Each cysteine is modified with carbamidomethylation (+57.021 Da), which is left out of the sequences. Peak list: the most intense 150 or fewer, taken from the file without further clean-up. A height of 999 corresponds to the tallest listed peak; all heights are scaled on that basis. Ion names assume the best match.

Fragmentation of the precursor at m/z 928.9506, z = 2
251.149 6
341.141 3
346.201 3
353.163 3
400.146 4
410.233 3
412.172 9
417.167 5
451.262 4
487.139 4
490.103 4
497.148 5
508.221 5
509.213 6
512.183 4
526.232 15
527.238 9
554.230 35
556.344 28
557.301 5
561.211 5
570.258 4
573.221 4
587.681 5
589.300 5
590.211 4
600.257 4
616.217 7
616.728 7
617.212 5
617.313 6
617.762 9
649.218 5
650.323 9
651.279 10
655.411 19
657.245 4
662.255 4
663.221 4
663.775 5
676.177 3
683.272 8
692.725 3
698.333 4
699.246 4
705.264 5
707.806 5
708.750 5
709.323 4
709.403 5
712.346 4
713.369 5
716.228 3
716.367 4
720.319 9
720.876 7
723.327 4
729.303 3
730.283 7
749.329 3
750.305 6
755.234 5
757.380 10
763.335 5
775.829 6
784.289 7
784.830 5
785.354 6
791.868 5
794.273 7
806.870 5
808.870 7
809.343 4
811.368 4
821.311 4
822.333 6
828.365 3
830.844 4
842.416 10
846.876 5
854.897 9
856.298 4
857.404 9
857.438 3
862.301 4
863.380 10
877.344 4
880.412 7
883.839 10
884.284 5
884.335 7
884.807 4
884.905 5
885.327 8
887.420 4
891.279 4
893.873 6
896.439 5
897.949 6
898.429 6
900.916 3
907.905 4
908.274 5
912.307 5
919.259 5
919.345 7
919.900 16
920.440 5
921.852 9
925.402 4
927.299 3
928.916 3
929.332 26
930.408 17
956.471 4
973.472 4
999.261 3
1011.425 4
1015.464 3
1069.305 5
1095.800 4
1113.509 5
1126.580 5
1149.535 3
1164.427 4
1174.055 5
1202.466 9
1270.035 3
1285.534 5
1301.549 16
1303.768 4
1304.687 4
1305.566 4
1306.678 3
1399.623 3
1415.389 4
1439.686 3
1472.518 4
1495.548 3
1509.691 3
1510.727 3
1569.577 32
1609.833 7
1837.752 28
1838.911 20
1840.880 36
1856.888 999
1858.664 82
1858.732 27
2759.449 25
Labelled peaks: 556.344 y_5 | 655.411 y_6 +V | 720.876 y_12^2 | 417.167 b_5 | 554.230 b_6 +H | 651.279 b_7 +P | 1202.466 b_11 | 1301.549 b_12 +V | 791.868 b_15^2 +PLA | 712.346 y_12-17^2 | 400.146 b_5-17 | 920.440 prec-17^2 | 1856.888 prec
Plausible peptides:
#1 SSGNAHPLCYDVPLAQK, 60%
Measured neutral mass: 1855.887 Da

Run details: The protease here was trypsin. Spectra were acquired on timsTOF Pro.